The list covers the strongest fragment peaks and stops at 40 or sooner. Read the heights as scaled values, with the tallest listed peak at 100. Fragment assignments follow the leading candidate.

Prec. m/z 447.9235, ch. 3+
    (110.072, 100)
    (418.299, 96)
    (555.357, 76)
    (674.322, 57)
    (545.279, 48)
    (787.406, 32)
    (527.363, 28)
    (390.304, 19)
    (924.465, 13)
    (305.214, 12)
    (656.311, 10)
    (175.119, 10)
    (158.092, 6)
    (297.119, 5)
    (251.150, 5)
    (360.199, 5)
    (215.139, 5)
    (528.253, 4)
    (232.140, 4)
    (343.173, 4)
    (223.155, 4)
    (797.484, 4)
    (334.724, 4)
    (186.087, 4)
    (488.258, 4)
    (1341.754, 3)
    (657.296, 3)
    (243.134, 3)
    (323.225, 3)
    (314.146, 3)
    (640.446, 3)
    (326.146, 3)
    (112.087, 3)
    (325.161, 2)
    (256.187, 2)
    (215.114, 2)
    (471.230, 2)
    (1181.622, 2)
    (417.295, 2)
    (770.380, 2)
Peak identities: 175.119 = y(1); 232.140 = y(2); 360.199 = y(3); 488.258 = y(4); 545.279 = y(5); 674.322 = y(6); 787.406 = y(7); 924.465 = y(8); 418.299 = b(1); 555.357 = b(2); 334.724 = b(3)++; 797.484 = b(4); 158.092 = y(1)-NH3; 215.114 = y(2)-NH3; 343.173 = y(3)-NH3; 471.230 = y(4)-NH3; 528.253 = y(5)-NH3; 656.311 = y(6)-H2O; 657.296 = y(6)-NH3; 770.380 = y(7)-NH3; 390.304 = a(1); 527.363 = a(2); 640.446 = a(3); 1341.754 = precursor; 186.087 = internal-GQ; 215.139 = internal-LE-CO; 223.155 = internal-HL-CO; 243.134 = internal-LE; 251.150 = internal-HL; 314.146 = internal-GQQ; 110.072 = immonium H; 112.087 = immonium R-NH3; 305.214 = whole tag
ID: [TMTpro]-LHLEGQQGR [99%]
Modified residues: a TMTpro tag on the N-terminus; Calculated monoisotopic mass: 1340.7485 Da; Explained intensity: 97%; Bond coverage: 8 of 8; Protein: Unconventional myosin-XVIIIa isoform X1 (MYO18A, A0A9F5J1H4); Protein positions: 1456-1464; Measured neutral mass: 1340.749 Da; Order taken from the database: none

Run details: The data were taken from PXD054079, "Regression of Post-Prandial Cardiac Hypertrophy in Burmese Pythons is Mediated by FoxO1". Source organism: Python bivittatus. Conditions of this sample: material: heart ventricle tissue; mixed: pooled feeding timepoints (TMT multiplex). Protease used: trypsin. Instrument | Q Exactive HF-X. Fragment peaks have been charge-reduced to 1+ wherever their charge could be determined.